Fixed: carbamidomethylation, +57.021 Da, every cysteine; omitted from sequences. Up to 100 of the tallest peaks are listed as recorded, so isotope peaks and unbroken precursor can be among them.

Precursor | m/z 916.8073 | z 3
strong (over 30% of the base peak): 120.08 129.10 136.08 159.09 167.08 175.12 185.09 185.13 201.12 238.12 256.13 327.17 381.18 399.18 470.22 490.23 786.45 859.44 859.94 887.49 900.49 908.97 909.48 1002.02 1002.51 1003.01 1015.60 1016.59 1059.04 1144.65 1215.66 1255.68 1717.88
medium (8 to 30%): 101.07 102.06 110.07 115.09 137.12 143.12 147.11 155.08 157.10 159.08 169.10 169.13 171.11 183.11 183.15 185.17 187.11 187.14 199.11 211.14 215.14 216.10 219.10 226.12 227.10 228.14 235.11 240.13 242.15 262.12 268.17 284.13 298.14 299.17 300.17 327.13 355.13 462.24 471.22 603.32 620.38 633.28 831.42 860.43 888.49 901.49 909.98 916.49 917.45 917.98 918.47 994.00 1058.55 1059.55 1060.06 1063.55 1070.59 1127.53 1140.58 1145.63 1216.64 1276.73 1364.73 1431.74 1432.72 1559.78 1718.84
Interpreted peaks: 175.12 = y1, 786.45 = y7, 887.49 = y8, 1015.60 = y9, 1144.65 = y10, 1215.66 = y11, 1431.74 = y13, 1559.78 = y15, 1717.88 = y17, 859.44 = y17++, 908.97 = y18++, 1002.02 = y19++, 1058.55 = y20++, 399.18 = b4, 470.22 = b5, 633.28 = b6, 381.18 = b4-H2O, 216.10 = int. GTG, 238.12 = int. PSA-H2O, 256.13 = int. PSA, 327.17 = int. PSAA, 490.23 = int. PSAAY, 101.07 = immonium Q, 102.06 = immonium E, 136.08 = immonium Y, 159.09 = immonium W, 471.22 = b5 isotope, 859.94 = y17++ isotope, 860.43 = y17++ 2nd isotope, 888.49 = y8 isotope, 909.48 = y18++ isotope, 909.98 = y18++ 2nd isotope, 1002.51 = y19++ isotope, 1003.01 = y19++ 2nd isotope
Top candidate: (ac)-TPSAAYLWVGTGASEAEKTGAQELLR
Estimated confidence: confident
Other contenders: none
Modifications: acetylation on the N-terminus | Calculated mass: 2747.3766 Da | Precursor mass error: +8.5 ppm | Bond coverage: 14 of 25 | Source protein: Gelsolin (GSN, P06396) | Residues: 598-623 | Taxon: Homo sapiens | Measured neutral mass: 2747.400 Da | Order not fixed by the main ion series: T1-A4, G10-T11, G12-A13, S14-E15, G20-L25

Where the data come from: The sample derives from Homo sapiens. Recorded for this sample: material: breast tumour tissue (FFPE) spiked with super-SILAC mix. Peptides were produced with trypsin as the protease. The peptide ions were fragmented by HCD.